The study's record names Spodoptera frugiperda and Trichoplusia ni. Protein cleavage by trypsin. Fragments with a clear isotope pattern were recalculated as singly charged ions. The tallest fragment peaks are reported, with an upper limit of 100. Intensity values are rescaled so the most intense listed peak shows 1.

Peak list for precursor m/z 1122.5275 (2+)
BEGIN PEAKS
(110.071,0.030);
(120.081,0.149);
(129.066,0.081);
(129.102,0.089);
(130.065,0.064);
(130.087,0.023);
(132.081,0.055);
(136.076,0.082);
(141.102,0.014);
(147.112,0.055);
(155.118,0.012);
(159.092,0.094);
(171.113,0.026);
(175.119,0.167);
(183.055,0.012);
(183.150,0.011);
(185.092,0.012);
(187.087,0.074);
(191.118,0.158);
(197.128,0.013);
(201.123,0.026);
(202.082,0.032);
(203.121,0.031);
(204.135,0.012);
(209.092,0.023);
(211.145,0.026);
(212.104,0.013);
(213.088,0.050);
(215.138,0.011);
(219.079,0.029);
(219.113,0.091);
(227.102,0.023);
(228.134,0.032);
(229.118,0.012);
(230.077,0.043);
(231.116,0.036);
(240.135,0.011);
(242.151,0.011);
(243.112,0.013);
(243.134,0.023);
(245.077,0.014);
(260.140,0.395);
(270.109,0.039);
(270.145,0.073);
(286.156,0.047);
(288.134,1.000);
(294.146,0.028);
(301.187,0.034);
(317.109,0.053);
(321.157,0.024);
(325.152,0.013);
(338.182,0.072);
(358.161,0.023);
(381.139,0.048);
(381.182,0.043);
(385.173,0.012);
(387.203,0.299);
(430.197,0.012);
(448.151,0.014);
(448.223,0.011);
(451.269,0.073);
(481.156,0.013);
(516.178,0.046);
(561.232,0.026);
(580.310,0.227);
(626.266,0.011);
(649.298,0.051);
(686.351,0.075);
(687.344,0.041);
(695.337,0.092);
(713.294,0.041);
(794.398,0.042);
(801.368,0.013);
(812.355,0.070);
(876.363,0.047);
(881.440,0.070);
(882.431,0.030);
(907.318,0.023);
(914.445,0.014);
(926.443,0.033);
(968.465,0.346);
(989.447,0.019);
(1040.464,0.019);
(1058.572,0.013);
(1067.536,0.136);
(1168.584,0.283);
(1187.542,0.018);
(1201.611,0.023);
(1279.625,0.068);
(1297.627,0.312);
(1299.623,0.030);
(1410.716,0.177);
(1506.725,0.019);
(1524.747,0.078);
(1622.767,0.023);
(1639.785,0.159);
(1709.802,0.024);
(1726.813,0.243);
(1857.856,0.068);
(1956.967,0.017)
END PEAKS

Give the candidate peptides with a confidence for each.
  TWVMSN[Deamidated]NIETVSSVDEIYR (confidence 0.90)
  TWVMSNN[Deamidated]IETVSSVDEIYR (confidence 0.05)
The site of the modification is ambiguous.

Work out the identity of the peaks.
mz,ion
175.12,y1
338.18,y2
451.27,y3
580.31,y4
695.34,y5
794.40,y6
881.44,y7
968.47,y8
1067.54,y9
1168.58,y10
1297.63,y11
1410.72,y12
1524.75,y13
1639.79,y14
1726.81,y15
1857.86,y16
288.13,b2
387.20,b3
321.16,y2-NH3
1279.63,y11-H2O
1622.77,y14-NH3
1709.80,y15-NH3
260.14,a2
201.12,internal-TV
202.08,internal-N[Deamidated]N-CO
203.12,internal-VM-CO
215.14,internal-IE-CO
219.08,internal-MS
228.13,internal-NI
230.08,internal-N[Deamidated]N
231.12,internal-VM
243.13,internal-IE
245.08,internal-DE
286.16,internal-WV
317.11,internal-SN[Deamidated]N
358.16,internal-DEI
430.20,internal-SN[Deamidated]NI
448.15,internal-MSN[Deamidated]N
136.08,imm. Y
159.09,imm. W

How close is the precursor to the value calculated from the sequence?
By calculation the m/z is 1122.5281, which means an error of -0.5 ppm.